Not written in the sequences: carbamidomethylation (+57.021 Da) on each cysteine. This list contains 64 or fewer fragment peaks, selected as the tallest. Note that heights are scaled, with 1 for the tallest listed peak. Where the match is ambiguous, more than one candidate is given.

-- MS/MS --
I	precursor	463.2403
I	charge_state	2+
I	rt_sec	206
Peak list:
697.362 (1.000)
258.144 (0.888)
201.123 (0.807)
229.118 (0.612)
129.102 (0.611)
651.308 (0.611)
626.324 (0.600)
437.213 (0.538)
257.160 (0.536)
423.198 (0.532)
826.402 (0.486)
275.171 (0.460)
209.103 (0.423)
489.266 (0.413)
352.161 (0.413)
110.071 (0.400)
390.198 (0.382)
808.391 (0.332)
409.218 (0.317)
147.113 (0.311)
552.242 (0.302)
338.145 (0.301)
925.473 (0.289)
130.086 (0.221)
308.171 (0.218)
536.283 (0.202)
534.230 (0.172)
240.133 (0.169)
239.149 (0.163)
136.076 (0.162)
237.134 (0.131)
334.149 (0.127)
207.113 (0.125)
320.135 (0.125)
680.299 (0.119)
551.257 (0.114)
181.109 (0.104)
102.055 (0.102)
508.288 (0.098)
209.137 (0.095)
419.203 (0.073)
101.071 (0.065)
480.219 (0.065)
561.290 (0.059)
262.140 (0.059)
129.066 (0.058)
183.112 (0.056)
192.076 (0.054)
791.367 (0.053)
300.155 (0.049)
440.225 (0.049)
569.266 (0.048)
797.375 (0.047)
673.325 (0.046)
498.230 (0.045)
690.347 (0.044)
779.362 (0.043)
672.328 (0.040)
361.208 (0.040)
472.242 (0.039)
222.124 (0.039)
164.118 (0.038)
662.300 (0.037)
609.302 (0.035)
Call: VEGHIQDK (confident, 99%)
Calculated monoisotopic mass: 924.4665 Da
Mass error: -0.5 ppm
Bonds covered: 6 of 7
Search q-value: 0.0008
Precursor neutral mass: 924.466 Da
Assignments:
m/z 147.113: y1
m/z 262.140: y2
m/z 390.198: y3
m/z 697.362: y6
m/z 826.402: y7
m/z 229.118: b2
m/z 423.198: b4
m/z 536.283: b5
m/z 779.362: b7
m/z 129.102: y1-H2O
m/z 130.086: y1-NH3
m/z 808.391: y7-H2O
m/z 201.123: a2
m/z 258.144: a3
m/z 508.288: a5
m/z 925.473: p
m/z 308.171: internal-GHI
m/z 437.213: internal-EGHI
m/z 101.071: imm Q
m/z 102.055: imm E
m/z 110.071: imm H

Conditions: The sample was digested using trypsin. The peptides were measured on Orbitrap Fusion Lumos.